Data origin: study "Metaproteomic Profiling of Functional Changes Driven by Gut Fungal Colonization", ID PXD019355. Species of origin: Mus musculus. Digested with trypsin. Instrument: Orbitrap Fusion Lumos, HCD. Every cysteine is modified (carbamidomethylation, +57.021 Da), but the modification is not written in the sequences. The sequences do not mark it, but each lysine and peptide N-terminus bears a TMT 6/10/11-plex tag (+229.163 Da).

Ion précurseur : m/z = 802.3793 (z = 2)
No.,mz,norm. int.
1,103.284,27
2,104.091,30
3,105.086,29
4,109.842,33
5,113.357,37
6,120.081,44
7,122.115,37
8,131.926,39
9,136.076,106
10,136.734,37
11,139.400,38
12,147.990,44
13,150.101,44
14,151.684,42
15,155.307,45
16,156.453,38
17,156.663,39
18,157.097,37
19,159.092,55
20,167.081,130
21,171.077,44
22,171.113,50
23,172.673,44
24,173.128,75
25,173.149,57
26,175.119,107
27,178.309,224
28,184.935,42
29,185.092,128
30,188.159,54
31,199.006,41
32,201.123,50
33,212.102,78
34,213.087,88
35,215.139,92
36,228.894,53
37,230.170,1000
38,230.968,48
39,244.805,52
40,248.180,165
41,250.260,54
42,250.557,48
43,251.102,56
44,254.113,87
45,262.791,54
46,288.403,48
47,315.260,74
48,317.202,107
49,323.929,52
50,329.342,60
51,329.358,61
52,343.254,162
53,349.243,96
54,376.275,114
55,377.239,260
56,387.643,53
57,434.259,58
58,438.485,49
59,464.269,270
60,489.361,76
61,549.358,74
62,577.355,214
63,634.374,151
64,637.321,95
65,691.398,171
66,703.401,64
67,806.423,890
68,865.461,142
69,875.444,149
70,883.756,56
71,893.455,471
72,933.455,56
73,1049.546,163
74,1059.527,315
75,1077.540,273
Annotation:
| m/z | ion |
|---|---|
| 120.081 | F immonium |
| 136.076 | Y immonium |
| 230.170 | whole tag |
| 317.202 | b1 |
| 464.269 | b2 |
| 549.358 | a3 |
| 577.355 | b3 |
| 634.374 | b4 |
| 691.398 | b5 |
| 806.423 | b6 |
| 865.461 | a7 |
| 875.444 | b7-H2O |
| 893.455 | b7 |
| 1049.546 | a9 |
| 1059.527 | b9-H2O |
| 1077.540 | b9 |
Hits:
1. SFLGGDSPSMVDY 99%
PTMs: only the fixed ones | Molecular formula: C68[13C]4H107N14[15N]O24S | Error: +0.1 ppm | Share of listed intensity explained: 53% | Backbone bonds with an ion: 8 of 12 | Protein match: Glutathione S-transferase omega-1 (Gsto1, O09131) | Location: 162-174 | Taxon: Mus musculus | Precursor neutral mass: 1602.744 Da